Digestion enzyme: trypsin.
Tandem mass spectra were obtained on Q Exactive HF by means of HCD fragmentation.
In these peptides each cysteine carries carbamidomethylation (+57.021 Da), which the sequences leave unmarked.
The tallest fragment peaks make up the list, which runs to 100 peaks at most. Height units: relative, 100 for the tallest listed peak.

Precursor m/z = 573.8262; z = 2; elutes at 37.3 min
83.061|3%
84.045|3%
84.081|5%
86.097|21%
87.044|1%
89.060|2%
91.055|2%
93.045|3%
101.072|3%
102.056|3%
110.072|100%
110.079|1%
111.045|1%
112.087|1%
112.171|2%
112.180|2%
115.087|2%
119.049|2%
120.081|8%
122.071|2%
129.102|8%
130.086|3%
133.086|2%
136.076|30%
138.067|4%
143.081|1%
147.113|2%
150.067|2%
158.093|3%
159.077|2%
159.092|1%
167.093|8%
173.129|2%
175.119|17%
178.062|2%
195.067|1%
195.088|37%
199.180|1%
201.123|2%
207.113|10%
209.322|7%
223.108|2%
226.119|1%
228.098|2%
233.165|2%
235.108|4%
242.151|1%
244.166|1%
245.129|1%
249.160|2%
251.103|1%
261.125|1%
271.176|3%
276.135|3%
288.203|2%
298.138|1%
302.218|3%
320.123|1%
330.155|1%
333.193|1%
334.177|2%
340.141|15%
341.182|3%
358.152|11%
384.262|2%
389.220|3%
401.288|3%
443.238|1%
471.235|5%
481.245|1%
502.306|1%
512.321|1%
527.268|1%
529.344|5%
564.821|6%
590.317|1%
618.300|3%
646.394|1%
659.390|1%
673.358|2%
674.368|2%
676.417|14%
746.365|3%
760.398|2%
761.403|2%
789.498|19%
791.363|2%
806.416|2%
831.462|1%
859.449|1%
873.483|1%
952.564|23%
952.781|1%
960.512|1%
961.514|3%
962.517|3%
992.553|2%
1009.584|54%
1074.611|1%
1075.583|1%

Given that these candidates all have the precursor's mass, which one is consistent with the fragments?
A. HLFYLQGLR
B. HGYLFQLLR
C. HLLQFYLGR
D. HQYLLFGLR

B
Compare the matched b and y ions: 5 for A, 14 for B, 2 for C and 4 for D.

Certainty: 99%
Peak assignments:
- 110.072: immonium H
- 1009.584: y8+
- 195.088: b2+
- 136.076: immonium Y
- 952.564: y7+
- 86.097: immonium L/I
- 789.498: y6+
- 175.119: y1+
- 340.141: b3-H2O+
- 676.417: y5+
- 358.152: b3+
- 167.093: a2+
- 120.081: immonium F
- 564.821: parent-H2O++
- 471.235: b4+
- 529.344: y4+
- 84.045: immonium Q-NH3
- 389.220: int(LFQ)
- 746.365: b6+
- 276.135: int(FQ)
- 618.300: b5+
- 271.176: y2-NH3+
- 401.288: y3+
- 101.072: immonium Q
- 158.093: y1-NH3+
- 288.203: y2+
- 384.262: y3-NH3+
- 334.177: int(GYL)
- 992.553: y8-NH3+
- 112.087: immonium R-NH3
- 859.449: b7+
- 443.238: a4+
- 512.321: y4-NH3+
- 481.245: int(GYLF)
- 659.390: y5-NH3+
- 242.151: int(QL)
- 330.155: a3+
- 502.306: int(LFQL)